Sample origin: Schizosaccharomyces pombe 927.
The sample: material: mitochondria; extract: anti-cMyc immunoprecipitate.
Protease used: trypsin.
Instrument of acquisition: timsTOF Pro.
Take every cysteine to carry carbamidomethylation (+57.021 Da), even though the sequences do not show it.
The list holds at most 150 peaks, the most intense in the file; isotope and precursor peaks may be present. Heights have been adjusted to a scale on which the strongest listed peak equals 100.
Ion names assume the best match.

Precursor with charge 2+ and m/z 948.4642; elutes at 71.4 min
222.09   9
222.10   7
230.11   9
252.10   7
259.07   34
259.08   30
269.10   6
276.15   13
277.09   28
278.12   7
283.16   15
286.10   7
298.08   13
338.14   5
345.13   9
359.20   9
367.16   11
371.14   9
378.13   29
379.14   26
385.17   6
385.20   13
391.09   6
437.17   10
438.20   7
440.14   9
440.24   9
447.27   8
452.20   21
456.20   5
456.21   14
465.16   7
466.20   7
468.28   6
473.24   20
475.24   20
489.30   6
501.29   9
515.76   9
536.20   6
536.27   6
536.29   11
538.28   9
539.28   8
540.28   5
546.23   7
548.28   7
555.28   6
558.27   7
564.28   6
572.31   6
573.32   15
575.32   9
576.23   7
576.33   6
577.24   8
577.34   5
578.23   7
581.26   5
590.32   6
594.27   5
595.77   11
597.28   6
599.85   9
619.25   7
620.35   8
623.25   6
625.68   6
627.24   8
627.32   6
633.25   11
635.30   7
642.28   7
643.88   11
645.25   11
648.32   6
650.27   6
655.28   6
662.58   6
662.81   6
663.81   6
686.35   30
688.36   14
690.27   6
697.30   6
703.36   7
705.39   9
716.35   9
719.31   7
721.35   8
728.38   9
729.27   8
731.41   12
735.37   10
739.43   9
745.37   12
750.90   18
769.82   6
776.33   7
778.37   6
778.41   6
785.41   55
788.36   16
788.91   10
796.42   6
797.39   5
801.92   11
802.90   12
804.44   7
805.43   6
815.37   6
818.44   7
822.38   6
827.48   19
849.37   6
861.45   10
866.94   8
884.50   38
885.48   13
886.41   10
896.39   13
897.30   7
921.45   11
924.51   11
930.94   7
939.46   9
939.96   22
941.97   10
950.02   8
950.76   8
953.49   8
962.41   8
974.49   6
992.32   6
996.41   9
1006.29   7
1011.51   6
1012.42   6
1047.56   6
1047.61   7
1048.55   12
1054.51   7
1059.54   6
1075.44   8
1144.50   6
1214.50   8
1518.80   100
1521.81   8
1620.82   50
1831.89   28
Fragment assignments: y(3) +YYK at 473.24, y(4) +V at 572.31, y(5) +N at 686.35, y(6) +V at 785.41, y(7) +V at 884.50, y(8) +Y at 1047.56, y(13) at 1518.80, b(2) +M(ox)E at 277.09, b(3) +T at 378.13, b(5) +PT at 576.23, b(8) +SSV at 849.37, b(9) +Y at 1012.42, y(3)-NH3 at 456.21, y(4)-NH3 at 555.28, y(8)-NH3++ at 515.76, y(13)-H2O++ at 750.90, y(14)-NH3++ at 801.92, b(2)-H2O at 259.07, b(6)-H2O at 645.25, precursor-H2O++ at 939.46, precursor-NH3++ at 939.96, internal PTSSVY at 635.30
Leading candidate: M(ox)ETPTSSVYVVNVYYK
Confidence: 90%
Next best: none close
Mass error: +6.1 ppm
Intensity explained: 29%
Bonds covered: 9 of 15
Measured neutral mass: 1894.914 Da
Order taken from the database: M1-E2, P4-T5, S6-V8, Y14-K16